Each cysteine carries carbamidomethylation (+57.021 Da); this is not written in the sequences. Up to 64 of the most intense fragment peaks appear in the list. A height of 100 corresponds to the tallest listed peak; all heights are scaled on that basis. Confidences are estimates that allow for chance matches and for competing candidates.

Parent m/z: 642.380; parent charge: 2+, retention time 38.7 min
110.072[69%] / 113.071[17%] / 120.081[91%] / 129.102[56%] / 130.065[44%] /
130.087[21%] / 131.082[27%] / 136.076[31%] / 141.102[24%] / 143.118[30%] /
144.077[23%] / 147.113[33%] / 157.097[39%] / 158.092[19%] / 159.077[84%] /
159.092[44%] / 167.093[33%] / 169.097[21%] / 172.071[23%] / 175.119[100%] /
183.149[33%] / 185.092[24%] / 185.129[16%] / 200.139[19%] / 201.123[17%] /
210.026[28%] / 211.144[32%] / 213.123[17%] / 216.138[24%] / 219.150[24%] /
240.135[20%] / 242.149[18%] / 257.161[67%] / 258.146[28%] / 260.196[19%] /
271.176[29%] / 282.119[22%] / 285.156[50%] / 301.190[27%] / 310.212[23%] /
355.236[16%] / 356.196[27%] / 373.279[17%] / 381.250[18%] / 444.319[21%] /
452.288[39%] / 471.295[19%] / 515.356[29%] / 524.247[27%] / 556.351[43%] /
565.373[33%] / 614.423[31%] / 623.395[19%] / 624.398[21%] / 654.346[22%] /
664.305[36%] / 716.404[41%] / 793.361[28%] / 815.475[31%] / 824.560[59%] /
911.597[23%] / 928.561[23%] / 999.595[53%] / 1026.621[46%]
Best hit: TGVDSPIVAALIK
Confidence: firm
Alternatives: none
Chemical formula: C58H102N14O18; Monoisotopic mass: 1282.7497 Da; Bond coverage: 10 of 12; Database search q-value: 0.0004
Peaks accounted for:
110.072[69%] "?" / 113.071[17%] "?" / 120.081[91%] "?" / 129.102[56%] "y1-H2O" / 130.065[44%] "?" /
130.087[21%] "y1-NH3" / 131.082[27%] "a2" / 136.076[31%] "?" / 141.102[24%] "?" / 143.118[30%] "?" /
144.077[23%] "?" / 147.113[33%] "y1" / 157.097[39%] "?" / 158.092[19%] "?" / 159.077[84%] "b2" /
159.092[44%] "?" / 167.093[33%] "?" / 169.097[21%] "?" / 172.071[23%] "?" / 175.119[100%] "?" /
183.149[33%] "?" / 185.092[24%] "?" / 185.129[16%] "?" / 200.139[19%] "?" / 201.123[17%] "?" /
210.026[28%] "?" / 211.144[32%] "?" / 213.123[17%] "?" / 216.138[24%] "?" / 219.150[24%] "?" /
240.135[20%] "b3-H2O" / 242.149[18%] "int(VAA)" / 257.161[67%] "?" / 258.146[28%] "b3" / 260.196[19%] "y2" /
271.176[29%] "?" / 282.119[22%] "?" / 285.156[50%] "?" / 301.190[27%] "?" / 310.212[23%] "int(PIV)" /
355.236[16%] "int(IVAA)" / 356.196[27%] "?" / 373.279[17%] "y3" / 381.250[18%] "int(PIVA)" / 444.319[21%] "y4" /
452.288[39%] "int(PIVAA)" / 471.295[19%] "?" / 515.356[29%] "y5" / 524.247[27%] "?" / 556.351[43%] "?" /
565.373[33%] "int(PIVAAL)" / 614.423[31%] "y6" / 623.395[19%] "?" / 624.398[21%] "?" / 654.346[22%] "?" /
664.305[36%] "?" / 716.404[41%] "?" / 793.361[28%] "?" / 815.475[31%] "?" / 824.560[59%] "y8" /
911.597[23%] "y9" / 928.561[23%] "?" / 999.595[53%] "?" / 1026.621[46%] "y10"

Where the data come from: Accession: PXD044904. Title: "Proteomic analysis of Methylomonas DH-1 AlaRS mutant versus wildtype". The sample analysed here came from Methylomonas sp. Conditions of this sample: strain: DH-1; material: cells; medium: nitrate mineral salts medium with 20% methane. Enzyme: trypsin. Acquisition details: instrument Q Exactive Plus, fragmentation HCD.